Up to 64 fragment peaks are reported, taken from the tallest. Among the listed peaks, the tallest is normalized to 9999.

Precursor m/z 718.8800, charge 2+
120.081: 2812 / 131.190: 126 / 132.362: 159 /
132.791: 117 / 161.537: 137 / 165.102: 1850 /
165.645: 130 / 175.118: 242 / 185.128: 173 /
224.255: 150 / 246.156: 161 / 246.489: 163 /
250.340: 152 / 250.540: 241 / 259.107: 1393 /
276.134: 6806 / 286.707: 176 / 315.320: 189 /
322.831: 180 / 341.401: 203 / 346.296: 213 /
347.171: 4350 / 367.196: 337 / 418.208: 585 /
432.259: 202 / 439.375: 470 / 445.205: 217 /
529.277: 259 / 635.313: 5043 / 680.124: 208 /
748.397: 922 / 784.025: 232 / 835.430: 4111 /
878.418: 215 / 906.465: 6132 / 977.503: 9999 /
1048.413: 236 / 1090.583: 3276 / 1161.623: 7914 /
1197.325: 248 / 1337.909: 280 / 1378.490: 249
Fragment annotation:
y1	175.118
y2	246.156
y5	635.313
y6	748.397
y7	835.430
y8	906.465
y9	977.503
y10	1090.583
y11	1161.623
b2	276.134
b3	347.171
b2-NH3	259.107
internal AL	185.128
immonium F	120.081
ID: FQALAASIPEYAR, 0.99
Calculated monoisotopic mass: 1435.7460 Da
Error: -0.4 ppm
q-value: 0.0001
Measured neutral mass: 1435.745 Da
Stretches of unproven order: F1-Q2, P9-Y11

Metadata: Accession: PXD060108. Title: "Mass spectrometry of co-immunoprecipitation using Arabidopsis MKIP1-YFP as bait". The biological source of the sample is Arabidopsis thaliana. Experimental condition: strain: Col-0; extract: anti-YFP co-immunoprecipitate. Cleaved with trypsin. What were the spectra measured on? Q Exactive. The software merged each recognised isotope cluster into one peak at charge 1.